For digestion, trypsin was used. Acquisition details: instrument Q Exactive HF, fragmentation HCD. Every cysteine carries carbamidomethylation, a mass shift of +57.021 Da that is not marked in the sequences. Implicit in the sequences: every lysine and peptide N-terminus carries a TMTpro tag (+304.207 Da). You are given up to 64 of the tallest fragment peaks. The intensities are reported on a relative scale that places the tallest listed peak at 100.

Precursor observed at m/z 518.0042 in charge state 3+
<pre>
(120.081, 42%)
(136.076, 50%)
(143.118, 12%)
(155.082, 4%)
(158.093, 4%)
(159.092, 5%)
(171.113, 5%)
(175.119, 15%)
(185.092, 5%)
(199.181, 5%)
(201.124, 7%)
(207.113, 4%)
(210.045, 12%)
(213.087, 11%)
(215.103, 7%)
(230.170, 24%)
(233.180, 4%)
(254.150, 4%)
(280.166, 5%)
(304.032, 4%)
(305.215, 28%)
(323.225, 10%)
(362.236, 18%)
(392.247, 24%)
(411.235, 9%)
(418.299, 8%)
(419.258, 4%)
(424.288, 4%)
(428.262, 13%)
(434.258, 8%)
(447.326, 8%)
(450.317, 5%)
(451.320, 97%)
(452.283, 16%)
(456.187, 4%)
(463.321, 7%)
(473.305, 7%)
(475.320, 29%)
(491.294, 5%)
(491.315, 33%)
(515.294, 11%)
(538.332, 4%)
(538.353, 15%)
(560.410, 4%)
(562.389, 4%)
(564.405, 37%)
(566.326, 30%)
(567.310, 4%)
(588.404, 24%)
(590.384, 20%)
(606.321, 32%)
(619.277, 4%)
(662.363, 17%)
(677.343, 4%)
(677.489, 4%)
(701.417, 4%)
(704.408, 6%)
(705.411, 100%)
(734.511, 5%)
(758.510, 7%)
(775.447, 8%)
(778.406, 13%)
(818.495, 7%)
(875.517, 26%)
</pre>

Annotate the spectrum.
305.22: intact tag, 392.25: b1, 451.32: y1, 463.32: a2, 473.31: b2-H2O, 491.32: b2, 562.39: a3, 564.41: y2, 590.38: b3, 677.49: y3, 705.41: b4, 734.51: y4, 818.50: b5, 875.52: b6

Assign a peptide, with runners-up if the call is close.
SVVDIGLIK (0.99)

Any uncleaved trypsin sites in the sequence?
Missed cleavages: none.

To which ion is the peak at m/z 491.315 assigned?
The ion at m/z 491.315 is b2, corresponding to the first 2 residues (SV), charge 1+.

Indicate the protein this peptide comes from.
Haptoglobin (Hp, P06866), residues 184 to 192.

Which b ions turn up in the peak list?
b1, b2, b3, b4, b5 and b6.